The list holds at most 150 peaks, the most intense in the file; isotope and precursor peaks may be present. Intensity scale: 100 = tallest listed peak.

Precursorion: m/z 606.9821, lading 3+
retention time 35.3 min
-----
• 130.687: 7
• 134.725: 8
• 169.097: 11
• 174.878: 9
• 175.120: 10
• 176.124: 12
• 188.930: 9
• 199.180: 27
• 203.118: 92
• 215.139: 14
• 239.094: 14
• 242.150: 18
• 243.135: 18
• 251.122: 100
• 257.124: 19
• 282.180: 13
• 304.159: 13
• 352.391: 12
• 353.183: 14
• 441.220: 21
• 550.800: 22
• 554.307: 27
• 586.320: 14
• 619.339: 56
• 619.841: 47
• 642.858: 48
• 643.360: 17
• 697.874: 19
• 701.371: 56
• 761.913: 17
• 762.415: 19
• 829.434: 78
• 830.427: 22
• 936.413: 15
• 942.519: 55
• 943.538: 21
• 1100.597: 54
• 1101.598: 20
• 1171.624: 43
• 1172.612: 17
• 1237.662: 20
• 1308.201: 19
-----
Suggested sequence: FMQQLASALQFLHER
Confidence: 99%
PTMs: none; Molecular formula: C82H127N23O22S; Protein's organism: Homo sapiens; Neutral mass: 1817.924 Da
Fragment matches:
y1	175.120
internal QL	242.150
a2	251.122
internal QQ	257.124
y2	304.159
y3	441.220
y9^2	550.800
y4	554.307
y10^2	586.320
y11^2	642.858
y11^2 M+1	643.360
y12-18^2	697.874
y5	701.371
y13-18^2	761.913
y13-17^2	762.415
y6	829.434
y7	942.519
y9	1100.597
y9 M+1	1101.598
y10	1171.624

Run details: The sample originates from Homo sapiens. Sample conditions: run type: fraction series; strain: Hep3B; material: cells; health: hepatocellular carcinoma; method: Q Exactive, data-dependent LC-MS/MS; fraction: fraction 23. Acquired with HCD fragmentation.